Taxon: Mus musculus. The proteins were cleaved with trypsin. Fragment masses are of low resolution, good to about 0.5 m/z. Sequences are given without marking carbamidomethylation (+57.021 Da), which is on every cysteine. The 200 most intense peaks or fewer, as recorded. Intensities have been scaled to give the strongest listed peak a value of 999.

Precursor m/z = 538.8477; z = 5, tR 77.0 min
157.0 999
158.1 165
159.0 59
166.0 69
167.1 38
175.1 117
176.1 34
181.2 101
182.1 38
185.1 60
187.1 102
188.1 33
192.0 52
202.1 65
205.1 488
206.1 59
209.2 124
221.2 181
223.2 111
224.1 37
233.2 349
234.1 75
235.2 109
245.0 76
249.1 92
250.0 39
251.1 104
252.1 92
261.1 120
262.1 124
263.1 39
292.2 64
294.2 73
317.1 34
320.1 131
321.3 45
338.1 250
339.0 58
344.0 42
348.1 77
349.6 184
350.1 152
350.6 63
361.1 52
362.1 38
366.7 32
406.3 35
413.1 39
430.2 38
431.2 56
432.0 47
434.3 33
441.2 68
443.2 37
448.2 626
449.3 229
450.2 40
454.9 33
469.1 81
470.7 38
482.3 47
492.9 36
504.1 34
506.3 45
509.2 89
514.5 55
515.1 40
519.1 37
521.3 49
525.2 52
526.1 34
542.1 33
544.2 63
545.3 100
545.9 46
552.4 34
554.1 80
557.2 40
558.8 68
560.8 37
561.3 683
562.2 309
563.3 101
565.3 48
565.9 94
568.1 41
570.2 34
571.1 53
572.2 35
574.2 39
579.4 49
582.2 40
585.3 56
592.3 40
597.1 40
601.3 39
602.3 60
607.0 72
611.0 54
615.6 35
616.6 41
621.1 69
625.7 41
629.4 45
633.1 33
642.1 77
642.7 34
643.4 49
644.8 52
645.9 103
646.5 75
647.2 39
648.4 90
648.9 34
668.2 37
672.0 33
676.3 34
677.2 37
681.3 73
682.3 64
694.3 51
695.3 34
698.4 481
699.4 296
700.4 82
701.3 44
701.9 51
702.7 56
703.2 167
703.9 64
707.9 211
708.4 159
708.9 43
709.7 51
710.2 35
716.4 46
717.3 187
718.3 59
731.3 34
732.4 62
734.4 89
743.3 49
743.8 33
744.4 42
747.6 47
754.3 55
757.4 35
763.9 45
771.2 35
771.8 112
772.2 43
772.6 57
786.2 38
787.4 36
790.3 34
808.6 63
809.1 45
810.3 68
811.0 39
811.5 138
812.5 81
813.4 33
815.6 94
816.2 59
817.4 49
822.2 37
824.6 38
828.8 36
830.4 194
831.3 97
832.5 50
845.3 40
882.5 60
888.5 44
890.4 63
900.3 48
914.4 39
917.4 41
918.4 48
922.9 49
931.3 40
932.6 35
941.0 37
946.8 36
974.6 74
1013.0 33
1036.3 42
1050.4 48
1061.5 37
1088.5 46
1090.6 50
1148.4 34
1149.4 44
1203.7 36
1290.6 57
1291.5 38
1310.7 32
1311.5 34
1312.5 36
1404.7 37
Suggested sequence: TMEAHPYSTMHNSNN(deam)YLHLSVSR
Estimated probability: 65%
Other possibilities: TMEAHPYSTMHNSN(deam)NYLHLSVSR, 25%
Same sequence; the site is what is uncertain.
Neutral mass: 2689.202 Da
Identified fragments (best match):
y1-H2O	157.0
y1	175.1
y3^2+	181.2
a2	205.1
b2	233.2
y2	262.1
y6^2+	349.6
y3	361.1
y4	448.2
y4 isotope	449.3
y12^3+	469.1
y9^2+	545.3
y5	561.3
y5 isotope	562.2
b5	570.2
y11^2+	645.9
y6	698.4
y12^2+	703.2
y18^3+	707.9
y7	811.5
y7 isotope	812.5
b7	830.4
b7 isotope	831.3
b8	917.4
y8	974.6
b10	1149.4
y11	1290.6
y11 isotope	1291.5
y12	1404.7